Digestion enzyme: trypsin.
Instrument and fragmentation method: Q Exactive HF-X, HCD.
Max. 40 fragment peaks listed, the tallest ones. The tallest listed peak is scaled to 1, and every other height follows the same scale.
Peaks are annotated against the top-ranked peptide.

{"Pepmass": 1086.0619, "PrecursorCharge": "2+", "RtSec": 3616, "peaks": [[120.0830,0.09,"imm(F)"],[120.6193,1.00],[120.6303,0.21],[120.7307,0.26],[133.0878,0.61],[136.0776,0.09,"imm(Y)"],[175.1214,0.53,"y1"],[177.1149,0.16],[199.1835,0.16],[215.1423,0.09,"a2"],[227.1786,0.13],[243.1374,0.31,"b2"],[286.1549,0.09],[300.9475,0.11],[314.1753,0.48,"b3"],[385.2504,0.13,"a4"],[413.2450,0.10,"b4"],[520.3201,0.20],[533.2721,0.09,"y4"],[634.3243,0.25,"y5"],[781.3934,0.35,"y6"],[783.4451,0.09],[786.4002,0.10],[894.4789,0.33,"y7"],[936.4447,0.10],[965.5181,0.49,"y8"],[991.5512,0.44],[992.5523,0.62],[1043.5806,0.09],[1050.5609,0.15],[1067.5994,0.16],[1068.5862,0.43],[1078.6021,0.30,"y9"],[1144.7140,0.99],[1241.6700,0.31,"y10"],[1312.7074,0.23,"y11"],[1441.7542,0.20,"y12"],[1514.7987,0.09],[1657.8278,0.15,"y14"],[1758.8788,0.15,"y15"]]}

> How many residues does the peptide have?
A total of 19 residues.

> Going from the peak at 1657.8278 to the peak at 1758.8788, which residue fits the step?
It works out to 101.0510, which fits threonine (T) (residue mass 101.0477).

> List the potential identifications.
IEAVTSEEAYLALFTEQTR - 99%

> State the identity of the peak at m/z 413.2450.
That peak, m/z 413.2450, is b4: the first 4 residues (IEAV), charge 1+.

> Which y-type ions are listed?
y1, y4, y5, y6, y7, y8, y9, y10, y11, y12, y14 and y15.